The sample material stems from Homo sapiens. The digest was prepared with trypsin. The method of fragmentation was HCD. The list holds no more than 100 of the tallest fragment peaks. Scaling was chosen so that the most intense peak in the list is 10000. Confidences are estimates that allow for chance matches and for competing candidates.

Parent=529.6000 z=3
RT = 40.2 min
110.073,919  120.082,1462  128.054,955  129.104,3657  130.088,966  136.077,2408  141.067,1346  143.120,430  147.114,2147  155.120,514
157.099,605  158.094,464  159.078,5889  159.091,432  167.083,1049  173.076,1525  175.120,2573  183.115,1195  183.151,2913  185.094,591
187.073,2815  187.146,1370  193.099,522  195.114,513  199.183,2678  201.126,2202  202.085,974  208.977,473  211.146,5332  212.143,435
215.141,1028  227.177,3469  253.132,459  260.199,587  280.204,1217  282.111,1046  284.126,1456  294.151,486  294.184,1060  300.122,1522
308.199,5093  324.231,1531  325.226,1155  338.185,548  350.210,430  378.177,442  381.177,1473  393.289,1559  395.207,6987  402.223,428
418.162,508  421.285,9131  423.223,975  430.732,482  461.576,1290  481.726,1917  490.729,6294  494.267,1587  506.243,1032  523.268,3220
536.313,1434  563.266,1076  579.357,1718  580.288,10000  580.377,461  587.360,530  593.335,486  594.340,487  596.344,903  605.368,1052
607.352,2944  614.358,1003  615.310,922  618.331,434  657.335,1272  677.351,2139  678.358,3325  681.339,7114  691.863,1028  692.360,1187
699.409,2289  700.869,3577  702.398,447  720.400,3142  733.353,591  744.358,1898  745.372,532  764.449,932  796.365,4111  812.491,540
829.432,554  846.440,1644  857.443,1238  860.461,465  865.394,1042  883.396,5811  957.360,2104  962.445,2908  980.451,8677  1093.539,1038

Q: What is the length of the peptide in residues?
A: The peptide is 15 residues long.

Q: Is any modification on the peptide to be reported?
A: No modifications to list.

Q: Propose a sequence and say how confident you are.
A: DAPPLLPSDTGQGYR (confidence 0.90)

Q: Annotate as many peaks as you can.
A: 136.077 Y immonium; 157.099 int(PS-CO); 158.094 y1-NH3+; 159.078 a2+; 167.083 int(PS-H2O); 175.120 y1+; 183.151 int(PL-CO); 185.094 int(PS); 187.073 b2+; 195.114 int(PP); 199.183 int(LL-CO); 211.146 int(PL); 227.177 int(LL); 282.111 int(PSD-H2O); 284.126 b3+; 300.122 int(PSD); 308.199 int(PPL); 324.231 int(PLL); 338.185 y2+; 378.177 y3-NH3+; 381.177 b4+; 395.207 y3+; 421.285 int(PPLL); 481.726 y9-H2O++; 490.729 y9++; 494.267 b5+; 506.243 y4-NH3+; 523.268 y4+; 563.266 y5-NH3+; 579.357 a6+; 580.288 y5+; 605.368 int(PPLLPS); 607.352 b6+; 681.339 y6+; 691.863 y13-H2O++; 692.360 y13-NH3++; 700.869 y13++; 796.365 y7+; 865.394 y8-H2O+; 883.396 y8+; 962.445 y9-H2O+; 980.451 y9+; 1093.539 y10+